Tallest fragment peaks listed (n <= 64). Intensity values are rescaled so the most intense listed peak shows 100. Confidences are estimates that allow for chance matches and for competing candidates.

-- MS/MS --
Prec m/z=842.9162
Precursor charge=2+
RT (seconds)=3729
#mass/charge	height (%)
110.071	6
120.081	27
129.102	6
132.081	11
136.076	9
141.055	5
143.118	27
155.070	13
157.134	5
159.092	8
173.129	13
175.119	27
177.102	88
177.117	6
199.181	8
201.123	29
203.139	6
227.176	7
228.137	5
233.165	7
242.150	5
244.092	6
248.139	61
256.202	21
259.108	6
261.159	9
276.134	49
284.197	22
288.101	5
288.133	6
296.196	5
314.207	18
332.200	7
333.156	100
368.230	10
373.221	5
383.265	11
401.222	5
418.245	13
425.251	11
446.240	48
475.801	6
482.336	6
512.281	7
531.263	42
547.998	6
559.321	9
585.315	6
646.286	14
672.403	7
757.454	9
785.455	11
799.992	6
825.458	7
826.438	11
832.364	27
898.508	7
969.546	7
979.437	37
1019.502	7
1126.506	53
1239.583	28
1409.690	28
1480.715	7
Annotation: 175.119 -> y1 +R, 531.263 -> y5, 646.286 -> y6 +D, 832.364 -> y7 +W, 979.437 -> y8 +F, 1126.506 -> y9 +F, 1239.583 -> y10 +L, 1409.690 -> y12 +GL, 1480.715 -> y13 +A, 276.134 -> b2 +(cam)-FA, 333.156 -> b3 +G, 446.240 -> b4 +L, 559.321 -> b5 +L, 177.102 -> a1, 248.139 -> a2, 418.245 -> a4, 199.181 -> internal LL-CO, 227.176 -> internal LL, 233.165 -> internal LF-CO, 242.150 -> internal AGL, 261.159 -> internal LF, 284.197 -> internal GLL, 120.081 -> imm. F, 159.092 -> imm. W
ID: (cam)-FAGLLFFWDANGNR
Estimated probability: 85%
Precursor mass error: +1.2 ppm | Explained intensity: 67% | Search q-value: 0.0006

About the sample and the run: Taxon: Methylomonas sp. Experimental condition: strain: DH-1; material: cells; medium: nitrate mineral salts medium with 20% methane. The enzyme used for digestion was trypsin. The instrument was Q Exactive Plus, and the fragmentation method was HCD.